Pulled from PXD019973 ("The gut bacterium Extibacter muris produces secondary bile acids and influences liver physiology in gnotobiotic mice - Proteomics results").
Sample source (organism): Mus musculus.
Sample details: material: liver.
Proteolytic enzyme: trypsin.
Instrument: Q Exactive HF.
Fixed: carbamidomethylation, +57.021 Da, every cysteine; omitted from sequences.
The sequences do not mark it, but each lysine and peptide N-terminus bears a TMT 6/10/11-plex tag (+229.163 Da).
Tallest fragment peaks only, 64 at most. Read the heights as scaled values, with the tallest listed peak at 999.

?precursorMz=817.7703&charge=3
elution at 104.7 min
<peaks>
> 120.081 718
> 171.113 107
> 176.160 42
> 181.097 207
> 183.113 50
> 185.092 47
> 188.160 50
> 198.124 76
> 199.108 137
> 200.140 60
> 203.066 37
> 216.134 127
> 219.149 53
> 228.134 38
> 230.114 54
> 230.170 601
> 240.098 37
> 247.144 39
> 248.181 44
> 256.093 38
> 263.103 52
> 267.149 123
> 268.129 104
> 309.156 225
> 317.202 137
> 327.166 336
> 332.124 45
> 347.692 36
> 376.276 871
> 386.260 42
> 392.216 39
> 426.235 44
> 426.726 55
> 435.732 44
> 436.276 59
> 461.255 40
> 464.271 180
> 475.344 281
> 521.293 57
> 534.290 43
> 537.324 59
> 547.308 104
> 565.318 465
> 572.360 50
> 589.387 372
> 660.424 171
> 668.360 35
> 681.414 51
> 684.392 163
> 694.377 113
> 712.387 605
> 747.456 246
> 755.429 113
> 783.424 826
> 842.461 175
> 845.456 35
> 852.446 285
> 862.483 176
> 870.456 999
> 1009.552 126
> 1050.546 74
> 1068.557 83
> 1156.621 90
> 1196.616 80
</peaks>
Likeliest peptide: SFTFASPTQVFFDSANVK
Match probability: 0.99
Alternative assignments: none in contention
Modifications: only the fixed ones; Molecular formula: C109[13C]8H173N23[15N]2O32; Precursor error: +0.1 ppm; Explained intensity: 89%; Organism: Mus musculus; Precursor neutral mass: 2450.289 Da; Peptide ends: one end was not made by the enzyme; Order not shown by the fragments: P7-T8
Matched peaks: b6 = 870.456, y1 = 376.276, b5 = 783.424, immonium F = 120.081, b4 = 712.387, cleaved tag = 230.170, b3 = 565.318, y3 = 589.387, internal-PTQ = 327.166, b6-H2O = 852.446, y2 = 475.344, y5 = 747.456, internal-PTQ-H2O = 309.156, internal-PT-H2O = 181.097, b2 = 464.271, y6 = 862.483, a6 = 842.461, y4 = 660.424, a4 = 684.392, internal-PT = 199.108, b1 = 317.202, y7 = 1009.552, b4-H2O = 694.377, a5 = 755.429, internal-PT-CO = 171.113, b3-H2O = 547.308, y8 = 1156.621, b8 = 1068.557, b9 = 1196.616, b8-H2O = 1050.546, internal-QV-CO = 200.140, a2 = 436.276, a3 = 537.324, internal-TQ = 230.114, internal-VF-CO = 219.149, internal-FD = 263.103, y3-NH3 = 572.360, internal-SP = 185.092, internal-PTQV = 426.235, internal-VF = 247.144, internal-QV = 228.134, internal-DS = 203.066, y6-NH3 = 845.456